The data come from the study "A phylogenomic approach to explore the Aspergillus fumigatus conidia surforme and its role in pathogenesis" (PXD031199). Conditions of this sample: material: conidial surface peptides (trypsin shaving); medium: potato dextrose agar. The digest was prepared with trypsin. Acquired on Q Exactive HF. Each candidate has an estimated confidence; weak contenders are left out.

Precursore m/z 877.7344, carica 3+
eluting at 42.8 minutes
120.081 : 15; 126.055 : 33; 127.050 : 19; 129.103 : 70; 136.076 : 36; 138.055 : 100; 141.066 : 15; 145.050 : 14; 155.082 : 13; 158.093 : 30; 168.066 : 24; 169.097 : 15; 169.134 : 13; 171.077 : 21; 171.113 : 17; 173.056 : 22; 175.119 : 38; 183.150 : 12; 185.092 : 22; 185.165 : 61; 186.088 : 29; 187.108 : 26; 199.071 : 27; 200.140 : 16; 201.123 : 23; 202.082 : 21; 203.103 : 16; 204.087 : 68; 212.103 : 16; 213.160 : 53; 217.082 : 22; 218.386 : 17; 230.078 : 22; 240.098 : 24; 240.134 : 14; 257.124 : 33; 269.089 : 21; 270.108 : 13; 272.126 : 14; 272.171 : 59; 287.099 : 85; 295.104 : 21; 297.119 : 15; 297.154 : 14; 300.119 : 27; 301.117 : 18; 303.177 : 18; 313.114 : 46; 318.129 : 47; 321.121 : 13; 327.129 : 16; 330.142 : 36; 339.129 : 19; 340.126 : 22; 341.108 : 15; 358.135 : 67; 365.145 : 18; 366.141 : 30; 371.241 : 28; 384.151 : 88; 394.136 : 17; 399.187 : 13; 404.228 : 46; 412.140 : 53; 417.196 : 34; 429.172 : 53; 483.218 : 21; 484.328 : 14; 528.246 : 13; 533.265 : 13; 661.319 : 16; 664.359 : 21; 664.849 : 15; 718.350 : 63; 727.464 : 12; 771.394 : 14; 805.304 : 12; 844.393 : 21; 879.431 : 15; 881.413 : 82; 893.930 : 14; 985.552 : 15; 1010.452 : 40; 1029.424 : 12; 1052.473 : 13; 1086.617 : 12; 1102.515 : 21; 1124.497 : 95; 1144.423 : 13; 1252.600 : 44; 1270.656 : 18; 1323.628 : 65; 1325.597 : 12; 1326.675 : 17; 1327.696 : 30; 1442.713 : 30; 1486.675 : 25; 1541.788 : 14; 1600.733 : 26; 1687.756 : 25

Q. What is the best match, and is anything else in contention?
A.
1. GDNAAVTTDVSNYAKNEYGQETGAR (confidence 99%)

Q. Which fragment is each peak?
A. imm(Y) = 136.076; y1-17 = 158.093; b2 = 173.056; y1 = 175.119; internal NAA = 257.124; b3-18 = 269.089; b3 = 287.099; internal TTD-18 = 300.119; internal DNA = 301.117; y3 = 303.177; internal TTD = 318.129; a4 = 330.142; b4-18 = 340.126; b4-17 = 341.108; b4 = 358.135; internal SNY = 365.145; y4 = 404.228; b5-17 = 412.140; internal VTTD = 417.196; b5 = 429.172; b6 = 528.246; y5 = 533.265; y6 = 661.319; y7 = 718.350; y15^2 = 844.393; y8 = 881.413; y16^2 = 893.930; y9 = 1010.452; y19^2 = 1052.473; y10 = 1124.497; y11 = 1252.600; y12 = 1323.628; y13 = 1486.675; y14 = 1600.733; y15 = 1687.756

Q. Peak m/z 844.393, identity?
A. m/z 844.393: y15^2, the last 15 residues (SNYAKNEYGQETGAR), charge 2+.